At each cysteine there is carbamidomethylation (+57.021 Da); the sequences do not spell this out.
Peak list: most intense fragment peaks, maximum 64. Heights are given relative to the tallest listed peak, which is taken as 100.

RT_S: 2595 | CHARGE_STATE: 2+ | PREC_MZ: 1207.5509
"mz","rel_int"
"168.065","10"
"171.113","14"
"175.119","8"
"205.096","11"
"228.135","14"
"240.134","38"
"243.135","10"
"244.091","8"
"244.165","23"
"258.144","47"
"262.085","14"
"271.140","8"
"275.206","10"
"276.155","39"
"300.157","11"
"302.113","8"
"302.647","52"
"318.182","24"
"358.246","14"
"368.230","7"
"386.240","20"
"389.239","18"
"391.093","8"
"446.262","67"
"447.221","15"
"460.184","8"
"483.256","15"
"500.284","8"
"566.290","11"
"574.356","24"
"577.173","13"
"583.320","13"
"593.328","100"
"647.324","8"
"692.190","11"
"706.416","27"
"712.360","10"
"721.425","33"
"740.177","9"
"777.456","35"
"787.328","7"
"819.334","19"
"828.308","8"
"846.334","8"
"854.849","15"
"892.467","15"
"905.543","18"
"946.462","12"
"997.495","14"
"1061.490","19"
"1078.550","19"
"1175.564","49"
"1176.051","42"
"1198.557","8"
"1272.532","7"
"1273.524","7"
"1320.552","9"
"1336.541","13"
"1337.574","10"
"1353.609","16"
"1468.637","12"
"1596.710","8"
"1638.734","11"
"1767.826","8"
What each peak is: 171.113 is internal-GL, 205.096 is internal-FG, 228.135 is internal-IN, 243.135 is internal-LE, 258.144 is y2-18, 262.085 is internal-NM(ox), 276.155 is y2, 300.157 is internal-EGL, 302.113 is internal-DW, 318.182 is internal-IFG, 358.246 is a4, 368.230 is b4-18, 386.240 is b4, 389.239 is y3, 391.093 is internal-DCD, 446.262 is y4, 447.221 is internal-DAIF, 483.256 is b5-17, 500.284 is b5, 577.173 is internal-DCDW, 583.320 is b6-64, 593.328 is y5, 647.324 is b6, 706.416 is y6, 712.360 is b7-64, 777.456 is y7, 819.334 is b14^2, 846.334 is b15-17^2, 854.849 is b15^2, 892.467 is y8, 946.462 is b9, 997.495 is b10-64, 1061.490 is b10, 1078.550 is y9, 1175.564 is y10-18, 1198.557 is parent-18^2, 1336.541 is b12, 1353.609 is y11, 1468.637 is y12, 1638.734 is y14
Proposed peptides:
  KGSINM(ox)EGLDCDWDAIFGLEK [99%]
Precursor mass error: -2.4 ppm; Cleavages seen: 14 of 20; Residues the ladder does not order: K1-I4, G8-L9, C11-D12, E20-K21

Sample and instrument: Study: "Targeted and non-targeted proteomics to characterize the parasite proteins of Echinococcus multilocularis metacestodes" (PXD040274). Source organism: Echinococcus multilocularis. Sample details: material: metacestode vesicle tissue; method: nanoLC C18, Q Exactive, data-dependent label-free. The proteins had been digested by trypsin. Fragmentation mode: HCD.